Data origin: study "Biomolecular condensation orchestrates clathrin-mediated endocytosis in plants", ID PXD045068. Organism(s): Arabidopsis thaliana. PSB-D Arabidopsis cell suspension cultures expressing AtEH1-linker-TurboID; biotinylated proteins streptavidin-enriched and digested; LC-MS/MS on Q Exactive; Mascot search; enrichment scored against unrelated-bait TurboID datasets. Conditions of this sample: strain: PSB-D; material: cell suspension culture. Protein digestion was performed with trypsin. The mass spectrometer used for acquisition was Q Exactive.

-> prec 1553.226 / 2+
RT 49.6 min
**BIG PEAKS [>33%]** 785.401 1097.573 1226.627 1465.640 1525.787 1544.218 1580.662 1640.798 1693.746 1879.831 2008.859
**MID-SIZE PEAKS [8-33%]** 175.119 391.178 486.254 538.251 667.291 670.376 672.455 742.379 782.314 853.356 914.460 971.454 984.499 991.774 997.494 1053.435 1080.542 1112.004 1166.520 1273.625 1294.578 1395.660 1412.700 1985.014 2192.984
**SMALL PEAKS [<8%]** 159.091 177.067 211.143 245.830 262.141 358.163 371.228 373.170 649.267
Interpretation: KIEDAIDQAIEWLDGNQLAEADEFEDK
Assignment confidence: high
Modified residues: none; Matched intensity: 87%; Bonds covered: 20 of 26; Residues whose order the peaks leave open: K1-E3, A5-I6, G15-N16, A19-E20, D26-K27
Matched peaks:
159.091 → immonium W
262.141 → y_2
358.163 → internal IED
371.228 → b_3
373.170 → y_3-H2O
391.178 → y_3
486.254 → b_4
538.251 → y_4
667.291 → y_5
670.376 → b_6
782.314 → y_6
785.401 → b_7
853.356 → y_7
984.499 → b_9
1053.435 → y_9
1080.542 → b_10-NH3
1097.573 → b_10
1166.520 → y_10
1226.627 → b_11
1294.578 → y_11
1395.660 → b_12-NH3
1412.700 → b_12
1465.640 → y_13
1525.787 → b_13
1544.218 → precursor-H2O 2+
1580.662 → y_14
1640.798 → b_14
1693.746 → y_15
1879.831 → y_16
2008.859 → y_17
2192.984 → y_19